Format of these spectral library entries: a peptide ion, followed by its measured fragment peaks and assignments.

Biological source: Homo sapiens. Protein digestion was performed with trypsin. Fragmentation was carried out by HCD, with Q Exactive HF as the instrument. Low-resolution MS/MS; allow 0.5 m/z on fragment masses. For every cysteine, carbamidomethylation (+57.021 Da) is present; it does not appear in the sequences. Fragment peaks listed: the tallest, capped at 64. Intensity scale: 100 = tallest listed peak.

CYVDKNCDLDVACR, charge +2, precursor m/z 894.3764
129.08 20
133.14 9 a1
136.09 8 imm. Y
158.14 9 y1-NH3
175.11 54 y1
205.10 7
226.16 14
232.12 8
233.20 10
235.14 9
244.19 17
251.20 6
260.11 8
269.12 6
279.18 10
286.20 6
287.11 6
296.16 100 a2
318.17 22 y2-NH3
324.10 33 b2
335.24 8 y2
340.10 7
343.18 5
344.20 6
358.20 11
373.21 6
375.16 9
389.19 9 y3-NH3
401.21 14
406.18 13 y3
407.24 15
423.20 13 b3
441.20 7
457.28 6
458.22 9
459.30 6
476.29 7
484.15 16
488.24 6 y4-NH3
502.21 16
504.29 7
505.30 55 y4
538.21 7 b4
559.26 6
573.30 11
603.27 7 y5-NH3
620.32 12 y5
625.75 6 y10^2+
665.40 8
666.41 8 b5
733.37 32 y6
806.41 6
830.46 6 y7-H2O
848.39 14 y7
850.47 56
876.47 29
877.38 14
1008.50 27 y8
1105.51 9 y9-NH3
1122.45 41 y9
1123.49 6 y9 M+1
1250.56 24 y10
1348.61 5 y11-NH3
1365.62 26 y11
Assignment confidence: firm, 99%